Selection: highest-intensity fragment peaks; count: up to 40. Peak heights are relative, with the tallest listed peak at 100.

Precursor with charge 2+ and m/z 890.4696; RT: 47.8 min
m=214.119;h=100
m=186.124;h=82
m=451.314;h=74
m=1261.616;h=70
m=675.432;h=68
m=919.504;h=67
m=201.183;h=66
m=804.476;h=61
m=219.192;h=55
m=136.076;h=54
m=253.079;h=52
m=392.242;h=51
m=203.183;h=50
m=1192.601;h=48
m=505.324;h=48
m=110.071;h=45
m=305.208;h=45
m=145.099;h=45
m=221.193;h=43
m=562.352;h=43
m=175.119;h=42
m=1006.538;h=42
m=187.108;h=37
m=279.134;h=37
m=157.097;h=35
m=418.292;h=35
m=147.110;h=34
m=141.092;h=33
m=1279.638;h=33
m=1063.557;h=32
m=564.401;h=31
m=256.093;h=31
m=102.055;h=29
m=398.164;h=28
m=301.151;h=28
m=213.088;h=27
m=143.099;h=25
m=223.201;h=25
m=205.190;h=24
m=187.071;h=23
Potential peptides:
  [iTRAQ8plex]-SLGLEDSGESVNVGL (confidence 99%)
PTMs: an iTRAQ 8-plex tag on the N-terminus
Chemical formula: C68[13C]7H126N19[15N]O29
Precursor error: +2.3 ppm
Matched intensity: 34%
Bonds covered: 10 of 14
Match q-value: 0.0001
Peak identities:
102.055: E immonium
301.151: internal-SVN
392.242: b1
505.324: b2
562.352: b3
675.432: b4
804.476: b5
919.504: b6
1006.538: b7
1063.557: b8
1192.601: b9
1261.616: b10-H2O
1279.638: b10

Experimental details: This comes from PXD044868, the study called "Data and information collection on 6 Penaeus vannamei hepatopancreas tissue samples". The biological source of the sample is Penaeus vannamei. The sample: material: hepatopancreas; treatment: white spot syndrome virus infection; time: 12 h post infection. For digestion, trypsin was used. The experiment used Q Exactive HF as its mass spectrometer.